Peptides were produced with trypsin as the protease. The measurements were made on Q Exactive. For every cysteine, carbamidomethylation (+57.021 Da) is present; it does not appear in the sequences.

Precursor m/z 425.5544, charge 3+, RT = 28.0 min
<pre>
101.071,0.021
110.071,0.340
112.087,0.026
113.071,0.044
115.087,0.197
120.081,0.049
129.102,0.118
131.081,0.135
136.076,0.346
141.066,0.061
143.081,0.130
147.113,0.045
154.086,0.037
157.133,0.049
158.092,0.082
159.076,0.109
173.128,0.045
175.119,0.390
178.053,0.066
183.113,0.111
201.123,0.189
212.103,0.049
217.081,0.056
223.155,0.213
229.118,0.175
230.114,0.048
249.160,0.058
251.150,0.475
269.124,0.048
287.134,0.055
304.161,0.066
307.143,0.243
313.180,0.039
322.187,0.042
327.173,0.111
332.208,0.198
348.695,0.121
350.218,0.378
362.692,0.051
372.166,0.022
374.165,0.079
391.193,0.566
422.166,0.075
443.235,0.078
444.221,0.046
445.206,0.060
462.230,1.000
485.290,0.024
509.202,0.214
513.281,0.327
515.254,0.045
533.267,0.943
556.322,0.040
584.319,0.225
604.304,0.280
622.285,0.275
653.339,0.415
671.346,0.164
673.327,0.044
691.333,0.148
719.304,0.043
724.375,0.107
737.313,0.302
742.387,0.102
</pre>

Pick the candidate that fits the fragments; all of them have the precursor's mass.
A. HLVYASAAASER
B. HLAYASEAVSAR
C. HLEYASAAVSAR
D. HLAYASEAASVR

HLVYASAAASER (A). Matched b and y ions stand at 13 for A, 4 for B, 3 for C and 3 for D.

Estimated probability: 0.99
Fragment matches:
imm(H)	110.071
imm(R-NH3)	112.087
internal-AA-CO	115.087
internal-AS-CO	131.081
imm(Y)	136.076
internal-AS-H2O	141.066
internal-AA	143.081
y1-NH3	158.092
internal-AS	159.076
y1	175.119
internal-ASA-H2O	212.103
internal-SE	217.081
a2	223.155
internal-ASA	230.114
b2	251.150
y2-NH3	287.134
y2	304.161
b6-H2O++	327.173
b3-H2O	332.208
b3	350.218
b7-H2O++	362.692
y3-NH3	374.165
y3	391.193
y4-H2O	444.221
y4-NH3	445.206
y4	462.230
a4	485.290
b4	513.281
y5-H2O	515.254
y5	533.267
a5	556.322
b5	584.319
y6	604.304
b6-H2O	653.339
b6	671.346
y7-H2O	673.327
y7	691.333
b7-H2O	724.375
b7	742.387